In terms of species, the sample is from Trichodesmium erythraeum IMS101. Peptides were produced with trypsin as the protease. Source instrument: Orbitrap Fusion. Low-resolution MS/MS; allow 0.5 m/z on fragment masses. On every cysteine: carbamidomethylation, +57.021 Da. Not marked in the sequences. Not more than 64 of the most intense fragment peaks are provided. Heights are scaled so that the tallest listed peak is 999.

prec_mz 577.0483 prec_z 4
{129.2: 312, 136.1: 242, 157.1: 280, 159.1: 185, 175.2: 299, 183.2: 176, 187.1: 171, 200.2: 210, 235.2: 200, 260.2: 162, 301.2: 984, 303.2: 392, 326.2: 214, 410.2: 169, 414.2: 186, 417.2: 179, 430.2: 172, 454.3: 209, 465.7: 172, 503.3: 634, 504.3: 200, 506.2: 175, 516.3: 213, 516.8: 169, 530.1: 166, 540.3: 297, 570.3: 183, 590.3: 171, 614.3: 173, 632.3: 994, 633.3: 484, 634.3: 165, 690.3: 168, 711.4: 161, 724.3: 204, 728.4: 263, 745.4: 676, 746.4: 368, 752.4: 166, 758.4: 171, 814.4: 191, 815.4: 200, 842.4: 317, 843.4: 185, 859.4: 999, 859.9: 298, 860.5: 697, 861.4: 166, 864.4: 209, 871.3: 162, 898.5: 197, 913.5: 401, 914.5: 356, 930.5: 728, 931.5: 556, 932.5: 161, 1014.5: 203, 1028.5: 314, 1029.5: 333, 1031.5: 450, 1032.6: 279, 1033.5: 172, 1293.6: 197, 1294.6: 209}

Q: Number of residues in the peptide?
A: It contains 21 residues.

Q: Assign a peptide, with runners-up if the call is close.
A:
1. VGTSDKPIDVDFTANIEAEKR (confident, 99%)

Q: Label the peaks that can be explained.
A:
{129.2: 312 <a2>, 136.1: 242 <?>, 157.1: 280 <b2 or y1-H2O>, 159.1: 185 <?>, 175.2: 299 <y1>, 183.2: 176 <?>, 187.1: 171 <?>, 200.2: 210 <?>, 235.2: 200 <?>, 260.2: 162 <?>, 301.2: 984 <?>, 303.2: 392 <y2>, 326.2: 214 <?>, 410.2: 169 <?>, 414.2: 186 <y3-H2O>, 417.2: 179 <?>, 430.2: 172 <y7^2>, 454.3: 209 <?>, 465.7: 172 <y8^2>, 503.3: 634 <y4>, 504.3: 200 <y4 isotope>, 506.2: 175 <?>, 516.3: 213 <y9^2>, 516.8: 169 <?>, 530.1: 166 <?>, 540.3: 297 <?>, 570.3: 183 <b6-H2O>, 590.3: 171 <?>, 614.3: 173 <y5-H2O>, 632.3: 994 <y5>, 633.3: 484 <y5 isotope>, 634.3: 165 <?>, 690.3: 168 <?>, 711.4: 161 <?>, 724.3: 204 <b14^2>, 728.4: 263 <y6-NH3>, 745.4: 676 <y6>, 746.4: 368 <y6 isotope>, 752.4: 166 <?>, 758.4: 171 <?>, 814.4: 191 <?>, 815.4: 200 <?>, 842.4: 317 <y7-NH3>, 843.4: 185 <y7-NH3 isotope>, 859.4: 999 <y7>, 859.9: 298 <y15^2>, 860.5: 697 <?>, 861.4: 166 <?>, 864.4: 209 <?>, 871.3: 162 <?>, 898.5: 197 <?>, 913.5: 401 <b9>, 914.5: 356 <?>, 930.5: 728 <y8>, 931.5: 556 <y8 isotope>, 932.5: 161 <?>, 1014.5: 203 <y9-NH3>, 1028.5: 314 <?>, 1029.5: 333 <?>, 1031.5: 450 <y9>, 1032.6: 279 <y9 isotope>, 1033.5: 172 <?>, 1293.6: 197 <y11>, 1294.6: 209 <?>}

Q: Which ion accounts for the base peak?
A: Assignment for m/z 859.4: y7, i.e. the last 7 residues (NIEAEKR), charge 1+.